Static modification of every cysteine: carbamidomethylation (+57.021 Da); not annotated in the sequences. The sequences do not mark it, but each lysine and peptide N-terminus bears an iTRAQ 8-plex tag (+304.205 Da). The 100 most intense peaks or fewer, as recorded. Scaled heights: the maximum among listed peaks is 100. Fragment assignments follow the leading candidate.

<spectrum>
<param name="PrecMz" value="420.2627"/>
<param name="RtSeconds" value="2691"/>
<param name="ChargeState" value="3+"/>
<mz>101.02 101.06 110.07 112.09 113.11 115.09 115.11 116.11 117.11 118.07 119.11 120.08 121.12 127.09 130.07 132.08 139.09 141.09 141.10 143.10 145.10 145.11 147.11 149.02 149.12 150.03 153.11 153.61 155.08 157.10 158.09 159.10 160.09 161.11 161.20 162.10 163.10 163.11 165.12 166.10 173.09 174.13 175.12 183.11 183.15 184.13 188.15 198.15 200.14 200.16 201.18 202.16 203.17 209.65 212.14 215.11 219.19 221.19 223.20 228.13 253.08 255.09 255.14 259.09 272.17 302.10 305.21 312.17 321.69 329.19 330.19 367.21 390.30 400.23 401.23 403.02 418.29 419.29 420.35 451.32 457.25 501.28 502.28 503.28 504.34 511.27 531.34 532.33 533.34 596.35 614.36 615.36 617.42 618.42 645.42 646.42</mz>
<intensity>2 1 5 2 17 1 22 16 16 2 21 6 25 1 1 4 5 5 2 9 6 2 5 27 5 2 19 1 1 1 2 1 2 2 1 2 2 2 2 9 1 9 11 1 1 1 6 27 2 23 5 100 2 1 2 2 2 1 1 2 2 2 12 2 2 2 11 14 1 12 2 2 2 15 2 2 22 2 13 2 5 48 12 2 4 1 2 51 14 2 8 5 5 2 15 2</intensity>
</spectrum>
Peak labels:
m/z 532.33: b2
m/z 501.28: y5
m/z 121.12: reporter ion
m/z 115.11: reporter ion
m/z 418.29: b1
m/z 119.11: reporter ion
m/z 113.11: reporter ion
m/z 117.11: reporter ion
m/z 116.11: reporter ion
m/z 400.23: y4
m/z 645.42: b3
m/z 533.34: b2 13C
m/z 312.17: y3-NH3
m/z 502.28: y5 13C
m/z 255.14: y2-NH3
m/z 329.19: y3
m/z 175.12: y1
m/z 614.36: y6
m/z 615.36: y6 13C
m/z 617.42: a3
m/z 504.34: a2
m/z 596.35: y6-H2O
m/z 618.42: a3 13C
m/z 419.29: b1 13C
m/z 646.42: b3 13C
m/z 158.09: y1-NH3
m/z 272.17: y2
m/z 390.30: a1
m/z 112.09: immonium R-NH3
m/z 401.23: y4 13C
m/z 330.19: y3 13C
m/z 503.28: y5 13C2
Ranked matches:
1. LNLLTAGPR	secure
Mods: only the fixed ones | Intensity explained: 51% | Backbone bonds with an ion: 8 of 8 | Organism: Ctenopharyngodon idella | Residues whose order the peaks leave open: none

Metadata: Enzymatic digestion was performed using trypsin. Spectra were acquired on Q Exactive.